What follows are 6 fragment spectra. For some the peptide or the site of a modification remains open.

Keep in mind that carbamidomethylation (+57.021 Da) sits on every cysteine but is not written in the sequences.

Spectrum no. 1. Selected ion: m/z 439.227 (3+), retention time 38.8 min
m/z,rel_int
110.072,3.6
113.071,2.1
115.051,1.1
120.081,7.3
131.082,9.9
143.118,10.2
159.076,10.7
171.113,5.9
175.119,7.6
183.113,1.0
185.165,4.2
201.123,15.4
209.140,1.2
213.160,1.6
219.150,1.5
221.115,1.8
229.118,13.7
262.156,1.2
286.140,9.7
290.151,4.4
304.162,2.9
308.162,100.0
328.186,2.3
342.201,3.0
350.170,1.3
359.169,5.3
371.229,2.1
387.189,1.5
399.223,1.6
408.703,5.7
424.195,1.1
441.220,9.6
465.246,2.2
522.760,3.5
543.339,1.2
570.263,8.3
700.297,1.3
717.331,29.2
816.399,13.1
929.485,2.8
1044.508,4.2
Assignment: TGLDLVFEHER
Reliability: tentative
Alternative assignments: TGLDIVFEHER [tentative]
These differ only by I and L, which have the same mass.
Peak identities (top candidate): 717.331 -> y5, 201.123 -> int(LD-CO), 229.118 -> int(LD), 816.399 -> y6, 159.076 -> b2, 143.118 -> int(GL-CO), 131.082 -> a2, 286.140 -> int(GLD), 441.220 -> y3, 570.263 -> y4, 175.119 -> y1, 120.081 -> Imm-F, 171.113 -> int(GL), 408.703 -> y6 2+, 359.169 -> y5 2+, 1044.508 -> y8, 185.165 -> int(LV-CO), 110.072 -> Imm-H, 522.760 -> y8 2+, 342.201 -> int(LDL), 304.162 -> y2, 929.485 -> y7, 328.186 -> int(DLV), 465.246 -> y7 2+, 221.115 -> y3 2+, 213.160 -> int(LV), 399.223 -> int(GLDL), 387.189 -> b4, 424.195 -> y3-NH3

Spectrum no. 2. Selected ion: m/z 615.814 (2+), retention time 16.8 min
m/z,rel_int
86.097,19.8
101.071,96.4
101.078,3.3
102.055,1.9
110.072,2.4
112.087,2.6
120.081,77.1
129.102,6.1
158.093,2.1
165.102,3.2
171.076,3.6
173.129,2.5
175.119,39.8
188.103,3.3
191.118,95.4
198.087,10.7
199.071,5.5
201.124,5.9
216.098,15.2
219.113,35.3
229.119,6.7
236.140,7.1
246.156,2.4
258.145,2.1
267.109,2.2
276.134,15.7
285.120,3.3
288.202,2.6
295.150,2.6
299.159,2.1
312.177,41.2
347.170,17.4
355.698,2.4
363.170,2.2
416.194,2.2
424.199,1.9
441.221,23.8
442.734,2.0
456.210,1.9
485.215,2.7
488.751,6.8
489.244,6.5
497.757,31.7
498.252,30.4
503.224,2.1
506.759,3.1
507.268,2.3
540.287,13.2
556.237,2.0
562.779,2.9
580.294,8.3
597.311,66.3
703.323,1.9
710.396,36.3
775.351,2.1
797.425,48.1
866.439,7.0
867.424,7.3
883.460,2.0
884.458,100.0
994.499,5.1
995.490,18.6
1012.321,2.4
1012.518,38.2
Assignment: AFQSSLGVEHR
Reliability: firm
Alternative assignments: none in contention
Matched intensity: 93% | From protein: TonB family protein (MXAN_0821, Q1DE39) | Organism: Myxococcus xanthus
Peak identities: 884.458 -> y8, 101.071 -> Imm-Q, 191.118 -> a2, 120.081 -> Imm-F, 597.311 -> y5, 797.425 -> y7, 312.177 -> y2, 175.119 -> y1, 1012.518 -> y9, 710.396 -> y6, 219.113 -> b2, 497.757 -> y9-H2O 2+, 498.252 -> y9-NH3 2+, 441.221 -> y3, 86.097 -> Imm-L/I, 995.490 -> y9-NH3, 347.170 -> b3, 276.134 -> int(FQ), 216.098 -> int(QS), 540.287 -> y4, 198.087 -> int(QS-H2O), 580.294 -> y10 2+, 867.424 -> y8-NH3, 866.439 -> y8-H2O, 229.119 -> int(VE), 201.124 -> int(SL), 994.499 -> y9-H2O, 188.103 -> int(QS-CO), 506.759 -> y9 2+, 112.087 -> Imm-R-NH3, 295.150 -> y2-NH3, 173.129 -> int(SL-CO), 110.072 -> Imm-H, 355.698 -> y6 2+, 416.194 -> b4-H2O, 267.109 -> int(EH), 503.224 -> b5-H2O, 258.145 -> int(SLG), 299.159 -> y5 2+, 158.093 -> y1-NH3, 442.734 -> y8 2+, 424.199 -> y3-NH3, 102.055 -> Imm-E

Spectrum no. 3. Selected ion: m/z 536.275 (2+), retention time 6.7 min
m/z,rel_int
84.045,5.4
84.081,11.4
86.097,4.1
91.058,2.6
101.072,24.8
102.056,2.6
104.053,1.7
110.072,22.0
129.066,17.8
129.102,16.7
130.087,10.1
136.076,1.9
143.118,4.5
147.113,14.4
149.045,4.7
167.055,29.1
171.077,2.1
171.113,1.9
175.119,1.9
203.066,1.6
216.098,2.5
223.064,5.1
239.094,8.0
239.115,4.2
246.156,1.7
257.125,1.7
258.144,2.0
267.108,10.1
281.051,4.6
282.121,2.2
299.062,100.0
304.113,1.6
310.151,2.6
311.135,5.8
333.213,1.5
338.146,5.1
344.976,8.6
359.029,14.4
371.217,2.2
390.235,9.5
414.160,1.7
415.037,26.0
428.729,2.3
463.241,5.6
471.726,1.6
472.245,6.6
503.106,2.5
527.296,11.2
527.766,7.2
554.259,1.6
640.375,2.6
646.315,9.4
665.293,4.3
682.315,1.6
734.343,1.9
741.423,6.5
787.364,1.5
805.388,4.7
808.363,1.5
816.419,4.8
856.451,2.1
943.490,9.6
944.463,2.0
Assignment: GASDTLHGSVK
Reliability: firm
Alternative assignments: none in contention
Matched intensity: 40% | From protein: TonB family protein (MXAN_0821, Q1DE39) | Organism: Myxococcus xanthus
Peak identities: 101.072 -> a2, 110.072 -> Imm-H, 129.066 -> b2, 129.102 -> y1-H2O, 147.113 -> y1, 84.081 -> Imm-K-NH3, 527.296 -> y5, 130.087 -> y1-NH3, 943.490 -> y9, 390.235 -> y4, 527.766 -> precursor-NH3 2+, 472.245 -> y9 2+, 741.423 -> y7, 463.241 -> y9-H2O 2+, 86.097 -> Imm-L/I, 640.375 -> y6, 216.098 -> b3, 428.729 -> y8 2+, 371.217 -> y7 2+, 282.121 -> int(HGS), 856.451 -> y8, 414.160 -> b5-H2O, 682.315 -> b7, 304.113 -> int(SDT), 808.363 -> b9-H2O, 333.213 -> y3

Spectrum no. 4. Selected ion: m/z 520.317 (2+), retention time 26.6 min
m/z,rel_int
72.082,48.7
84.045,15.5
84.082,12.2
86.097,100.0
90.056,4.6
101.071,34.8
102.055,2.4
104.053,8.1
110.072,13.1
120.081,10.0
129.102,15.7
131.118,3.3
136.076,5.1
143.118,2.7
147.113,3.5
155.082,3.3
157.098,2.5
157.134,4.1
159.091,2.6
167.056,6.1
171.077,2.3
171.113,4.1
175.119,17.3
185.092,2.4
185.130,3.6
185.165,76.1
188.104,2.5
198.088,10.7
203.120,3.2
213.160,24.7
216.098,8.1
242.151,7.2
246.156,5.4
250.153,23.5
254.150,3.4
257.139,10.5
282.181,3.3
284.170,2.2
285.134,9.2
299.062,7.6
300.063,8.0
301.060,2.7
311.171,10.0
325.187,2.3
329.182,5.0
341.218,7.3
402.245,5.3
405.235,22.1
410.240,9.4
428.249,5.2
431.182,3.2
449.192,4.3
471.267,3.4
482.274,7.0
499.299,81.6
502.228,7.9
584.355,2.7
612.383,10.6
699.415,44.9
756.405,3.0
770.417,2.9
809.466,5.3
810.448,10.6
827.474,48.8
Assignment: VIQSLPGVAR
Reliability: firm
Alternative assignments: none in contention
Matched intensity: 81% | From protein: TonB family protein (MXAN_0821, Q1DE39) | Organism: Myxococcus xanthus
Peak identities: 86.097 -> Imm-L/I, 499.299 -> y5, 185.165 -> a2, 827.474 -> y8, 72.082 -> Imm-V, 699.415 -> y7, 101.071 -> Imm-Q, 213.160 -> b2, 250.153 -> y5 2+, 405.235 -> y8-H2O 2+, 175.119 -> y1, 129.102 -> int(GV-CO), 84.045 -> Imm-Q-NH3, 198.088 -> int(QS-H2O), 810.448 -> y8-NH3, 612.383 -> y6, 311.171 -> int(IQS-H2O), 410.240 -> b4-H2O, 216.098 -> int(QS), 341.218 -> b3, 242.151 -> int(IQ), 482.274 -> y5-NH3, 246.156 -> y2, 809.466 -> y8-H2O, 402.245 -> y4, 428.249 -> b4, 329.182 -> int(IQS), 171.113 -> int(VA), 254.150 -> int(PGV), 155.082 -> int(PG), 143.118 -> int(VA-CO), 188.104 -> int(QS-CO), 157.098 -> int(GV), 325.187 -> int(PGVA)

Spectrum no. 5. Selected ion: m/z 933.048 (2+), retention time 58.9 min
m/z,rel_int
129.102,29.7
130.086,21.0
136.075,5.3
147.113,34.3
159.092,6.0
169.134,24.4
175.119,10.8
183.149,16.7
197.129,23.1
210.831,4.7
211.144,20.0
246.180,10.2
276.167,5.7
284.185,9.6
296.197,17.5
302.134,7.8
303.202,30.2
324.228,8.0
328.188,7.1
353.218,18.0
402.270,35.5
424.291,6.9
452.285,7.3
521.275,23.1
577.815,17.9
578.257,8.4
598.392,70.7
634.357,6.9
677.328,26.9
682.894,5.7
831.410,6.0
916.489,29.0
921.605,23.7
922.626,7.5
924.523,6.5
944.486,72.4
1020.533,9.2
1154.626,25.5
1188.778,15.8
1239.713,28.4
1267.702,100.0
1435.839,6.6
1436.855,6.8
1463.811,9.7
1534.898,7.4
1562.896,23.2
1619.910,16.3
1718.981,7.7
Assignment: REYEVPGIPILPVVGVK
Reliability: firm
Alternative assignments: none in contention
Matched intensity: 91% | From protein: TonB family protein (MXAN_0821, Q1DE39) | Organism: Myxococcus xanthus
Peak identities: 1267.702 -> b11, 944.486 -> b8, 598.392 -> y6, 402.270 -> y4, 147.113 -> y1, 303.202 -> y3, 129.102 -> y1-H2O, 916.489 -> a8, 1239.713 -> a11, 677.328 -> b5, 1154.626 -> b10, 169.134 -> int(VP-CO), 921.605 -> y9, 1562.896 -> b14, 197.129 -> int(VP), 521.275 -> b9 2+, 130.086 -> y1-NH3, 211.144 -> int(IP), 353.218 -> int(PVVG), 577.815 -> b10 2+, 296.197 -> int(PVV), 183.149 -> int(IP-CO), 1619.910 -> b15, 1188.778 -> y12, 246.180 -> y2, 1463.811 -> b13, 578.257 -> b4, 324.228 -> int(IPI), 1718.981 -> b16, 1534.898 -> a14, 452.285 -> int(PVVGV), 634.357 -> b11 2+, 1435.839 -> a13, 924.523 -> precursor-NH3 2+, 831.410 -> b7, 682.894 -> b12 2+, 136.075 -> Imm-Y

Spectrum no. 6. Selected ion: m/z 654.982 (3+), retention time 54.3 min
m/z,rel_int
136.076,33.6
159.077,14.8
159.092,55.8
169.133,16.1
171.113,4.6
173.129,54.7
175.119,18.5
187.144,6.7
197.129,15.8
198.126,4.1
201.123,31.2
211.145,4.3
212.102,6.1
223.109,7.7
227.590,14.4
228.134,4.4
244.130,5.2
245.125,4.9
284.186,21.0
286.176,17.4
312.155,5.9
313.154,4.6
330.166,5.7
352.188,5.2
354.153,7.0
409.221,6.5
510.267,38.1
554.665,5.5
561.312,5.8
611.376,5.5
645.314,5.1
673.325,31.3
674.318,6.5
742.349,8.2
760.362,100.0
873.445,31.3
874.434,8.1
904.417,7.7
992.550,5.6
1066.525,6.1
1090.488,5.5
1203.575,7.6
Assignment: ASATDKWSGWLSYTFSR
Reliability: firm
Alternative assignments: none in contention
Matched intensity: 71% | From protein: TonB family protein (MXAN_0821, Q1DE39) | Organism: Myxococcus xanthus
Peak identities: 760.362 -> b7, 159.092 -> Imm-W, 173.129 -> int(LS-CO), 510.267 -> y4, 136.076 -> Imm-Y, 873.445 -> y7, 673.325 -> y5, 201.123 -> int(LS), 175.119 -> y1, 159.077 -> b2, 742.349 -> b7-H2O, 904.417 -> b9, 1203.575 -> b11, 409.221 -> y3, 212.102 -> b3-H2O, 1090.488 -> b10, 244.130 -> int(DK), 245.125 -> y2-NH3, 313.154 -> b4-H2O

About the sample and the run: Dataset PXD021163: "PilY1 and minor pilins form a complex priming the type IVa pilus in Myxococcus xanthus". Sample species: Myxococcus xanthus DK 1622. The digestion used trypsin. The mass spectrometer was Q Exactive.